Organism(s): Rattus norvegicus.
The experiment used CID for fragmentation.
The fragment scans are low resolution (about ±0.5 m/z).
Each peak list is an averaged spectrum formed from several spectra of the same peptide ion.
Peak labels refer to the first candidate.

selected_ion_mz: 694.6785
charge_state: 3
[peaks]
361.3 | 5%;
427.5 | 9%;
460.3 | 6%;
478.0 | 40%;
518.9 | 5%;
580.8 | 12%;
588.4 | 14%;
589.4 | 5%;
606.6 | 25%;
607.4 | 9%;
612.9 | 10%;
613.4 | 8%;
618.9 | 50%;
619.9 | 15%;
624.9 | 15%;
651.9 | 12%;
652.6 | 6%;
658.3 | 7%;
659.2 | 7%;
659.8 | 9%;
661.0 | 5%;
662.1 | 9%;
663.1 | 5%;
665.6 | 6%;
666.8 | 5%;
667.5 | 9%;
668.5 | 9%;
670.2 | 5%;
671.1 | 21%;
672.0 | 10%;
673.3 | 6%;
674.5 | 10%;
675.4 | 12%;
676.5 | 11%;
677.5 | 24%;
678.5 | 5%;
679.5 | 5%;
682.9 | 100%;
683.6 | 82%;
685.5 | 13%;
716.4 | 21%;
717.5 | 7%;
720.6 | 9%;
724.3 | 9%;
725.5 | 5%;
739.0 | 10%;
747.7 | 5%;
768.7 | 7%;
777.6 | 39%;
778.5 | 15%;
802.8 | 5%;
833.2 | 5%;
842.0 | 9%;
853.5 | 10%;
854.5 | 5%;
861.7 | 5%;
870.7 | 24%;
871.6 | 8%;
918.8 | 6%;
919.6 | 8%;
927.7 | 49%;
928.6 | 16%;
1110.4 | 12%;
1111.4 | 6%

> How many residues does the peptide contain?
The peptide is 18 residues long.

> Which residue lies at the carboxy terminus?
Arginine (R).

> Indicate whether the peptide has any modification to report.
No modifications to list.

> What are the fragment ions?
y3 +VSR 361.3, y4 +V 460.3, y5 +Q 588.4, y6 +Q 716.4, y7 +H 853.5, y7²⁺ 427.5, y8²⁺ +T 478.0, y11²⁺ +EKE 671.1, y12²⁺ +V 720.6, y13²⁺ +N 777.6, y14²⁺ +E 842.0, y15²⁺ +G 870.7, y15³⁺ 580.8, y16²⁺ +N 927.7, y16³⁺ 618.9, y17³⁺ +V 651.9, b12²⁺ 683.6, b7-H2O 724.3, b13-H2O²⁺ 739.0, y10²⁺ or b11-H2O²⁺ 606.6, y5 isotope 589.4, y6 isotope 717.5, y7 isotope 854.5

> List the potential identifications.
- EVNGENVEKETHQQVVSR: 0.99

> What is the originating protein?
Na(+)/H(+) exchange regulatory cofactor NHE-RF1 (Nherf1, Q9JJ19), residues 61 to 78.

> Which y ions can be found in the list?
y3, y4, y5, y6, y7, y8, y11, y12, y13, y14, y15, y16 and y17.